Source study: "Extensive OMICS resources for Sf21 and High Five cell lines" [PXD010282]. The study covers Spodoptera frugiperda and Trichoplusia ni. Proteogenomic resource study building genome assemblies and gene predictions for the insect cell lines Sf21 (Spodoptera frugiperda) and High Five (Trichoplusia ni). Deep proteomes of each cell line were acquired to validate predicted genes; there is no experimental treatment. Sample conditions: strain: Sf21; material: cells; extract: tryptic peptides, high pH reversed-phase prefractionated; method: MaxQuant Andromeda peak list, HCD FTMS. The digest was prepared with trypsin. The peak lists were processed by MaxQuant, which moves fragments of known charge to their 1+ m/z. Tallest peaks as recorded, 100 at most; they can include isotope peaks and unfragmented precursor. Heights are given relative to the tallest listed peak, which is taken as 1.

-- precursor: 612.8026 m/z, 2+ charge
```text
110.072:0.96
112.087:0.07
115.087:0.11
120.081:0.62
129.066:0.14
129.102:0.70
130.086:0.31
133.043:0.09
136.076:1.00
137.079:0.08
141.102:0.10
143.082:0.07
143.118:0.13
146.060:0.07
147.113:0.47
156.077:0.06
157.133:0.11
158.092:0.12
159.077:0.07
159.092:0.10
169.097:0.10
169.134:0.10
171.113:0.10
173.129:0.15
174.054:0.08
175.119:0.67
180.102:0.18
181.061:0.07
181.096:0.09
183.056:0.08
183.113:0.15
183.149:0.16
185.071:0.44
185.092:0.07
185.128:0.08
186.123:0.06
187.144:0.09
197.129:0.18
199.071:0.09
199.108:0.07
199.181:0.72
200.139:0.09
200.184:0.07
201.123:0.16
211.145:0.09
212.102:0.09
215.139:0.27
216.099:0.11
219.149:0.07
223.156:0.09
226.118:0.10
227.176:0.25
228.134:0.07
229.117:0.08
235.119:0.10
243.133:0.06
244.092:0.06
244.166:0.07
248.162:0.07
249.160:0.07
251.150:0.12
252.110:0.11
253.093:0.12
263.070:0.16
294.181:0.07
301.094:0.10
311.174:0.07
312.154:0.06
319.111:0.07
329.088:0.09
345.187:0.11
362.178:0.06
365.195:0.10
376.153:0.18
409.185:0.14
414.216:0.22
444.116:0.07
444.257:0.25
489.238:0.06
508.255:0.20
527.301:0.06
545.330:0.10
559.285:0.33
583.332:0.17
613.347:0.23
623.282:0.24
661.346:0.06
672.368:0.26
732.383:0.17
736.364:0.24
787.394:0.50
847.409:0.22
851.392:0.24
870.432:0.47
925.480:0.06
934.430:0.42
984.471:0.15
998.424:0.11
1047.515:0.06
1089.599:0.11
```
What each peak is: 175.119 [y1], 409.185 [y3], 508.255 [y4], 623.282 [y5], 736.364 [y6], 851.392 [y7], 998.424 [y8], 227.176 [b2], 489.238 [b4], 158.092 [y1-NH3], 345.187 [y3-CH4SO], 444.257 [y4-CH4SO], 559.285 [y5-CH4SO], 672.368 [y6-CH4SO], 787.394 [y7-CH4SO], 934.430 [y8-CH4SO], 1047.515 [y9-CH4SO], 199.181 [a2], 112.087 [Imm-R-NH3], 200.184 [a2 13C]
Sequence: LLM(+15.99)DLDVSM(+15.99)R
Match confidence: high, 99%
Modified residues: oxidation on M3 and oxidation on M9
Neutral mass: 1223.591 Da
Residues whose order the peaks leave open: S8-M9